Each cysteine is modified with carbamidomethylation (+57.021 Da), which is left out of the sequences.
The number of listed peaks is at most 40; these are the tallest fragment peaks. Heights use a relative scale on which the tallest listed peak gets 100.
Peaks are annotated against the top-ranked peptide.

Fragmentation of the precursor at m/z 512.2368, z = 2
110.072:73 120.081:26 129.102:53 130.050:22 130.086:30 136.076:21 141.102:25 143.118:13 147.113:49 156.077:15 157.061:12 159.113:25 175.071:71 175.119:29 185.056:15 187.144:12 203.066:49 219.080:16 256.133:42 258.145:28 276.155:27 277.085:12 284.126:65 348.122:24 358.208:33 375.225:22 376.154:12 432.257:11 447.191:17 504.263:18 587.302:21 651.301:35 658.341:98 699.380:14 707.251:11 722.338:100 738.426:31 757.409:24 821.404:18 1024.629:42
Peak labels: 147.113 y1, 276.155 y2, 375.225 y3, 504.263 y4, 651.301 y5, 722.338 y6, 821.404 y7, 203.066 b2, 129.102 y1-H2O, 130.086 y1-NH3, 258.145 y2-H2O, 587.302 y5-CH4SO, 658.341 y6-CH4SO, 757.409 y7-CH4SO, 185.056 b2-H2O, 284.126 b3-H2O, 175.071 a2, 219.080 int. AM[Oxidation], 277.085 int. M[Oxidation]E, 348.122 int. AM[Oxidation]E, 376.154 int. M[Oxidation]EV, 447.191 int. VAM[Oxidation]E
ID: DSVAM[Oxidation]EVEK (very strong)
Mods: oxidation on M5
Theoretical neutral mass: 1022.4590 Da
Mass error: +0.0 ppm
Intensity explained: 64%
Cleavages seen: 7 of 8
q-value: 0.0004
Protein match: protein-serine/threonine phosphatase (SFRICE_002663, A0A2H1WK25)
Protein positions: 259-267
Order taken from the database: D1-S2

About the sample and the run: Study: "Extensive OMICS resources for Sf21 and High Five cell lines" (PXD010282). The study covers Spodoptera frugiperda and Trichoplusia ni. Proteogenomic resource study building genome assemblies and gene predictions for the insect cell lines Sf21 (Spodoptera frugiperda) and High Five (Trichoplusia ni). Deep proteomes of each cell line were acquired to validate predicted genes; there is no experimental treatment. Sample conditions: strain: Sf21; material: cells; extract: tryptic peptides, high pH reversed-phase prefractionated; method: MaxQuant Andromeda peak list, HCD FTMS. Protein cleavage by trypsin. Where isotope peaks gave a fragment's charge, it was converted to its singly charged m/z.